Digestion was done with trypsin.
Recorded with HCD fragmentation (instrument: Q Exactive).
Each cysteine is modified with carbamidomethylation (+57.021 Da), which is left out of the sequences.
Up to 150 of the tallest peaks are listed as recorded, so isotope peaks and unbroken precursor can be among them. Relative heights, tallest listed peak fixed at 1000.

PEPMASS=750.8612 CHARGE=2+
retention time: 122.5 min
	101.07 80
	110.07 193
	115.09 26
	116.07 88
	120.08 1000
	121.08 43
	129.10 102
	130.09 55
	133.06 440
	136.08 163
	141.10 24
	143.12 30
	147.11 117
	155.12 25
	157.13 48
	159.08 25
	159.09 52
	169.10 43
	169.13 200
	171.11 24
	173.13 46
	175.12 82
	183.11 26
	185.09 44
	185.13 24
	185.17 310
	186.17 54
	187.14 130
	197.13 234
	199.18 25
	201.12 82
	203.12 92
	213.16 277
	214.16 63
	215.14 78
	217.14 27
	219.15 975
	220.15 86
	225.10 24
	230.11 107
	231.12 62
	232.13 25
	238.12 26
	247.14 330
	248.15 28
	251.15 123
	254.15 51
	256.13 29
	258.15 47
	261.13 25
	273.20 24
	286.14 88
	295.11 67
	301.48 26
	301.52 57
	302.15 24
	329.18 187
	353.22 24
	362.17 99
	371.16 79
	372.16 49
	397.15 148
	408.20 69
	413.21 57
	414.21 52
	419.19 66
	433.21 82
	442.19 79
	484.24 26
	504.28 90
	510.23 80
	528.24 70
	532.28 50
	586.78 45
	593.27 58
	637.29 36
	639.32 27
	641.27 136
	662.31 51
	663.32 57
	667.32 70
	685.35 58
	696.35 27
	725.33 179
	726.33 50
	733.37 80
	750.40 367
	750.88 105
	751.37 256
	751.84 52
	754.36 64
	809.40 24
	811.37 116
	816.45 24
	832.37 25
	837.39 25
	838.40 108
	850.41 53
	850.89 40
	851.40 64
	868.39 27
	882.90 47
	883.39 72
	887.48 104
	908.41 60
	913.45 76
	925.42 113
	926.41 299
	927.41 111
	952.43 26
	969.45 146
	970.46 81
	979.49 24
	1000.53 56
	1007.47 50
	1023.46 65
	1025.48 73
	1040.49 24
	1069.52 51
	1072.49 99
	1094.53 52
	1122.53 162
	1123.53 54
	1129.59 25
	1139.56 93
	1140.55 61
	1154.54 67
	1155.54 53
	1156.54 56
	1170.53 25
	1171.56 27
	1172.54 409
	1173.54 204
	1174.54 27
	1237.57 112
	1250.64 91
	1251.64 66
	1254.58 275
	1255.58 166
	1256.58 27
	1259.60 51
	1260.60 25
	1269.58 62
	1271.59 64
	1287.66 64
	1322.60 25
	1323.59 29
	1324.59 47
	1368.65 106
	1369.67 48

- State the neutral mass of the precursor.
  1499.708 Da. Working: subtract the proton mass 1.00728 from the m/z, then multiply by 2.

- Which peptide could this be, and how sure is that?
  1. FVDGLMIHSGDPVN, probability 99%

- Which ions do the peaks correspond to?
  * 110.07 = immonium H
* 120.08 = immonium F
* 121.08 = immonium F isotope
* 133.06 = y1
* 143.12 = int(GL-CO)
* 169.13 = int(PV-CO)
* 171.11 = int(GL)
* 197.13 = int(PV)
* 219.15 = a2
* 220.15 = a2 isotope
* 225.10 = int(HS)
* 232.13 = y2
* 247.14 = b2
* 248.15 = b2 isotope
* 251.15 = int(IH)
* 286.14 = int(DGL)
* 302.15 = int(GLM)
* 329.18 = y3
* 362.17 = b3
* 397.15 = int(HSGD)
* 419.19 = b4
* 504.28 = a5
* 532.28 = b5
* 586.78 = b11++
* 663.32 = b6
* 725.33 = y7
* 726.33 = y7 isotope
* 838.40 = y8
* 913.45 = b8
* 952.43 = y9-NH3
* 969.45 = y9
* 1122.53 = y11-NH3
* 1123.53 = y11-NH3 isotope
* 1139.56 = y11
* 1140.55 = y11 isotope
* 1154.54 = b11-H2O
* 1155.54 = b11-H2O isotope
* 1156.54 = b11-H2O 2nd isotope
* 1172.54 = b11
* 1173.54 = b11 isotope
* 1174.54 = b11 2nd isotope
* 1237.57 = y12-NH3
* 1254.58 = y12
* 1255.58 = y12 isotope
* 1256.58 = y12 2nd isotope
* 1269.58 = b12
* 1368.65 = b13

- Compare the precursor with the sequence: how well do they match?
  The m/z calculates to 750.8612, so the error is 0.0 ppm.

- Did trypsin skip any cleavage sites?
  No missed cleavages.

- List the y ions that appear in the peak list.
  y1, y2, y3, y7, y8, y9, y11 and y12.